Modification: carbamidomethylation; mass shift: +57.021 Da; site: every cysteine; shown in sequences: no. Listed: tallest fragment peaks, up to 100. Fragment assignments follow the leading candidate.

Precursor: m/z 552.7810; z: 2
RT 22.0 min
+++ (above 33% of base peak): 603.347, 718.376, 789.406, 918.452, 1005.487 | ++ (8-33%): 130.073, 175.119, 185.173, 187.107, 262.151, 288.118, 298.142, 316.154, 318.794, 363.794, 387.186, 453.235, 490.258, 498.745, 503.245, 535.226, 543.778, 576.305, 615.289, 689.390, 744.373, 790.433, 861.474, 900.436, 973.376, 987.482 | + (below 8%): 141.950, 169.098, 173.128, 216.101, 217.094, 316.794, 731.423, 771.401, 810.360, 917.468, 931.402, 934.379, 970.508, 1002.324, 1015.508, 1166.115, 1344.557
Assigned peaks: 175.119 is y1 +R; 262.151 is y2 +S; 490.258 is y4 +EV; 603.347 is y5 +L; 718.376 is y6 +D; 789.406 is y7 +A; 918.452 is y8 +E; 1005.487 is y9 +S; 503.245 is y9(2+); 187.107 is b2 +VS; 316.154 is b3 +E; 387.186 is b4 +A; 615.289 is b6 +DL; 771.401 is y7-H2O; 900.436 is y8-H2O; 987.482 is y9-H2O; 169.098 is b2-H2O; 298.142 is b3-H2O; 543.778 is precursor-H2O(2+); 288.118 is internal SEA
Candidate: VSEADLEVSR
Match confidence: confident
Formula: C45H77N13O19
Monoisotopic mass: 1103.5459 Da
Precursor error: +1.4 ppm
Backbone bonds with an ion: 8 of 9
Order not fixed by the main ion series: E7-V8

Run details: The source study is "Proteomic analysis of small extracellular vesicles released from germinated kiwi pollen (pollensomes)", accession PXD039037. Organism of origin: Actinidia chinensis. Sample conditions: material: extracellular vesicles from pollen; treatment: germinated pollen; medium: germination medium (10% sucrose, boric acid, calcium nitrate). The proteins had been digested by trypsin. The instrument used was TripleTOF 6600.